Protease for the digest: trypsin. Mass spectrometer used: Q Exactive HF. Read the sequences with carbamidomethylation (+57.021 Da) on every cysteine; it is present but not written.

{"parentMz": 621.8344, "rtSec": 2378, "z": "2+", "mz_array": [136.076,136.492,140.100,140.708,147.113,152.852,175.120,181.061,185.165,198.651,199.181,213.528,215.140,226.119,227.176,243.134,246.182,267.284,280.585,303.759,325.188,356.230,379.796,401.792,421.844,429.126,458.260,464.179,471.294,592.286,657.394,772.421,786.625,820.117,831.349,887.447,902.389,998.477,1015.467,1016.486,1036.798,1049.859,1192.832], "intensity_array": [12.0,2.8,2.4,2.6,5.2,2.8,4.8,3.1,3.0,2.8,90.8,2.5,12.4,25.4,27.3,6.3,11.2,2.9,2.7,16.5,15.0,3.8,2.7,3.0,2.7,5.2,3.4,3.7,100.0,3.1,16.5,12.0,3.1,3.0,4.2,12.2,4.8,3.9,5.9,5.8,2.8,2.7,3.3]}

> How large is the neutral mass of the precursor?
1241.654 Da, obtained as 2 × (m/z − 1.00728).

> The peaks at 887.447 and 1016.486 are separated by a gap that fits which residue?
Here the gap is 129.039, a match for glutamate (E) with its residue mass of 129.043.

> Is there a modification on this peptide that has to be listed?
Yes, it bears deamidation on N5.

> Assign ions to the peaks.
y1	147.113
y2	246.182
y4	471.294
y6	657.394
y7	772.421
y8	887.447
y9	1016.486
b2	227.176
y3-H2O	356.230
y9-H2O	998.477
a2	199.181
int. LE-CO	215.140
int. PQ	226.119
int. LE	243.134
int. VPQ	325.188

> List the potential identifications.
ILEDN[+0.9840]SVPQVK
Reliability: near certain
Not ruled out: nothing close

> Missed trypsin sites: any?
No site was missed.

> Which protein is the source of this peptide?
Pyruvate dehydrogenase E1 component subunit beta (PDHB, A0A9L0THY9), residues 335 to 345; the same sequence is also encoded elsewhere (other genes: 1).